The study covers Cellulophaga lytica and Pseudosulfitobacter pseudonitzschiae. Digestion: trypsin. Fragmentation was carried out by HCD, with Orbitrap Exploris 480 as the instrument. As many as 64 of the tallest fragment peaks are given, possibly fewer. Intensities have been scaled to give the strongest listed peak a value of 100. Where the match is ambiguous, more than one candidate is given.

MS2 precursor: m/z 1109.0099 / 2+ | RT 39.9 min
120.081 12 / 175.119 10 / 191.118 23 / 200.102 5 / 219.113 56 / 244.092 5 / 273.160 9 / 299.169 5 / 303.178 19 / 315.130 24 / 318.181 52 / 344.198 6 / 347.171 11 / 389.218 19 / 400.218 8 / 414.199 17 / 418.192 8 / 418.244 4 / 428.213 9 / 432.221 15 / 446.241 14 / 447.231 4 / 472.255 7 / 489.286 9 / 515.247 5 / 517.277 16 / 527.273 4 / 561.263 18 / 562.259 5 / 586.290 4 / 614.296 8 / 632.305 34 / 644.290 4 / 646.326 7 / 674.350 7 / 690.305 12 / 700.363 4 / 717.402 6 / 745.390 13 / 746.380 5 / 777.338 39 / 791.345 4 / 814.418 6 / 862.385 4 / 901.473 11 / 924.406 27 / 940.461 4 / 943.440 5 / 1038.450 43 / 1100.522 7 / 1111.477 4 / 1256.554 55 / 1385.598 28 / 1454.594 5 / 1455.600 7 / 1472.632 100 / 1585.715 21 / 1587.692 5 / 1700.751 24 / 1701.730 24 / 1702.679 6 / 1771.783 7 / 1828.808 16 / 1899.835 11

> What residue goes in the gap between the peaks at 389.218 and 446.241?
Taking the difference yields 57.023, in agreement with glycine (G), residue mass 57.021.

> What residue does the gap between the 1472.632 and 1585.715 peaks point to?
The peaks are 113.083 apart, matching leucine or isoleucine (L/I) with residue mass 113.084.

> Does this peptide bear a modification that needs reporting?
Negative.

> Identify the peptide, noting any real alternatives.
1. AFVAGADISEFANFSEEEGAR (high, 99%)

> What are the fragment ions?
{"120.081": "imm. F", "175.119": "y1", "191.118": "a2", "200.102": "AGA internal", "219.113": "b2", "244.092": "GAD internal", "303.178": "y3", "315.130": "AGAD internal", "318.181": "b3", "389.218": "b4", "418.244": "a5", "432.221": "y4", "446.241": "b5", "489.286": "a6", "517.277": "b6", "561.263": "y5", "614.296": "b7-H2O", "632.305": "b7", "690.305": "y6", "745.390": "b8", "777.338": "y7", "814.418": "b9-H2O", "924.406": "y8", "1038.450": "y9", "1256.554": "y11", "1385.598": "y12", "1455.600": "y13-NH3", "1472.632": "y13", "1585.715": "y14", "1700.751": "y15", "1771.783": "y16", "1828.808": "y17", "1899.835": "y18"}